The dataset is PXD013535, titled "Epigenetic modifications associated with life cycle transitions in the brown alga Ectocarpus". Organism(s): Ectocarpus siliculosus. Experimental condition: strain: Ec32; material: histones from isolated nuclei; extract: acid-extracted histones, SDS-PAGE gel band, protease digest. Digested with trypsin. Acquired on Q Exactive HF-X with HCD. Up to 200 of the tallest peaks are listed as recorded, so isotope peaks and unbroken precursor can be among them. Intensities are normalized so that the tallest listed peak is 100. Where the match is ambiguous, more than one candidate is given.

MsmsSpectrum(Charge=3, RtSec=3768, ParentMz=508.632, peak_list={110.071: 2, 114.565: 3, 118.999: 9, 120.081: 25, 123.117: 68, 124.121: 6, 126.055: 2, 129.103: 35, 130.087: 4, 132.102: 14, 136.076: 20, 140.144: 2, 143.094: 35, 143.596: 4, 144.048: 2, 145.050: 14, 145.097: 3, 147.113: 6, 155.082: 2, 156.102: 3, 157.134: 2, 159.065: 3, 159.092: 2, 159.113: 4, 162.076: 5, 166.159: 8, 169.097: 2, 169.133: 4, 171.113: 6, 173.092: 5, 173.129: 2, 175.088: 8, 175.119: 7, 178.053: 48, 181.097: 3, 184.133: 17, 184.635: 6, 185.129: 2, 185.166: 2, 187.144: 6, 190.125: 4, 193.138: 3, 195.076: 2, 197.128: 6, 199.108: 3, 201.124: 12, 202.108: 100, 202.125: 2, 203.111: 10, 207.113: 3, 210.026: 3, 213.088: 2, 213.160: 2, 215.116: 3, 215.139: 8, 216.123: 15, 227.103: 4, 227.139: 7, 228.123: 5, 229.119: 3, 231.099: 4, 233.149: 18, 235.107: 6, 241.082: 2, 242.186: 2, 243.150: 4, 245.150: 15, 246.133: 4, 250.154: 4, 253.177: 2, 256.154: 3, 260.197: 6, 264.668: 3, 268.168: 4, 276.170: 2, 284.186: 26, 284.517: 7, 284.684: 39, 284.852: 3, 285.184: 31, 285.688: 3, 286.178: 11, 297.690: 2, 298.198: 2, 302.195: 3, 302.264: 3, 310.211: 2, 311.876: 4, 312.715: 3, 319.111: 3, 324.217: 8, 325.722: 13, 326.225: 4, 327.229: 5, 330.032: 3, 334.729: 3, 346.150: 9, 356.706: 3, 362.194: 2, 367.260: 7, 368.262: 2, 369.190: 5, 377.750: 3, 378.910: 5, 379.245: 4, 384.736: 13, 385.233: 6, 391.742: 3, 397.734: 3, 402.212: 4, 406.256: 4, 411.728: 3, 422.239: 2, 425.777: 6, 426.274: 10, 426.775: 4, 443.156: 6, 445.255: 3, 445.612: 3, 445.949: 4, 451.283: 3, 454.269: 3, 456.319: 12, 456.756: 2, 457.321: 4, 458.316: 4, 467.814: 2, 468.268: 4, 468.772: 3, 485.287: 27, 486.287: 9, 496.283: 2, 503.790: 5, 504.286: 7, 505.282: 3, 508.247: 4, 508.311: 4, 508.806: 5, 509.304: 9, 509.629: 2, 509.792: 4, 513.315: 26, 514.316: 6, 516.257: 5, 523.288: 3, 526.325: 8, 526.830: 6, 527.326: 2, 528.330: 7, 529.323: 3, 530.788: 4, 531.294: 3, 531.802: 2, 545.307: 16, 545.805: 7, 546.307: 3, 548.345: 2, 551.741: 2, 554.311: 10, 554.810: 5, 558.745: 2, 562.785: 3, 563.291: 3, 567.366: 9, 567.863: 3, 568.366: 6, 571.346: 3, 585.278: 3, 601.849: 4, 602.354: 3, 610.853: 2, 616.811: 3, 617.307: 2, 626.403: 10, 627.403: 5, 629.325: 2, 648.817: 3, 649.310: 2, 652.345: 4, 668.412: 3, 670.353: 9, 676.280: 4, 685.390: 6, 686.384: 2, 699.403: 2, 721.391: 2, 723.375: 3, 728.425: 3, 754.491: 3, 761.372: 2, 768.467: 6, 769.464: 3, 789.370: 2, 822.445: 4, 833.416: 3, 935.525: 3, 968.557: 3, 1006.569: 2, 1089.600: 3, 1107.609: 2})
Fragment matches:
132.102 → y1 +L
233.149 → y2 +T
171.113 → b2 +VA
723.375 → b7
362.194 → b7^2+
822.445 → b8 +V
411.728 → b8^2+
935.525 → b9 +L
468.268 → b9^2+
1006.569 → b10 +A
503.790 → b10^2+
1107.609 → b11 +T
554.311 → b11^2+
610.853 → b12^2+ +L
215.139 → y2-H2O
286.178 → y3-H2O
571.346 → y6-H2O
1089.600 → b11-H2O
545.307 → b11-H2O^2+
601.849 → b12-H2O^2+
110.071 → imm H
468.772 → b9^2+ iso1
545.805 → b11-H2O^2+ iso1
546.307 → b11-H2O^2+ iso2
554.810 → b11^2+ iso1
602.354 → b12-H2O^2+ iso1
Assignment: VAKHSAEVLATLATL 90%
Molecular formula: C68H118N18O21
Share of listed intensity explained: 11%
Bond coverage: 9 of 14
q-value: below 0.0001
Organism: Ectocarpus siliculosus
Order taken from the database: V1-A2, K3-E7